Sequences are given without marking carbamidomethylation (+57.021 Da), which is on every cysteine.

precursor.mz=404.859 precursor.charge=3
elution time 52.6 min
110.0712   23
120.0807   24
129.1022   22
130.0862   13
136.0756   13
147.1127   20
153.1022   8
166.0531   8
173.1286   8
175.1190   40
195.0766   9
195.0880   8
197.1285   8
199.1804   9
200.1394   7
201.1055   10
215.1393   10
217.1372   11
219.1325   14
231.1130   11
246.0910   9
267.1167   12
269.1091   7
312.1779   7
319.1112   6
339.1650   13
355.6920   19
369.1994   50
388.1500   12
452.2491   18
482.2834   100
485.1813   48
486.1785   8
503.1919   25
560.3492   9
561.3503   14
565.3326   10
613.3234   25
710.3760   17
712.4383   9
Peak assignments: 175.12 -> y1, 312.18 -> y2, 369.20 -> y3, 482.28 -> y4, 613.32 -> y5, 710.38 -> y6, 355.69 -> y6(2+), 503.19 -> b4, 485.18 -> b4-H2O, 195.09 -> internal GH, 246.09 -> internal MN, 110.07 -> immonium H
Candidates: {"QEMNPMLGHR": "99%"}
Mods: none; Elemental formula: C49H81N17O15S2; Monoisotopic mass: 1211.5539 Da; Share of listed intensity explained: 54%; Cleavages seen: 6 of 9; Protein match: Pyruvate, phosphate dikinase (GQ588_03370, A0A857DGC1); Position in protein: 668-677

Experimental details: Source species: Dehalobacter restrictus. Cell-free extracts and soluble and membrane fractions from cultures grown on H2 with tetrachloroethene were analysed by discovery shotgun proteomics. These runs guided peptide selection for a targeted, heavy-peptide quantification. Proteins were subjected to digestion with trypsin. How were the spectra acquired? On Orbitrap Exploris 480, using HCD.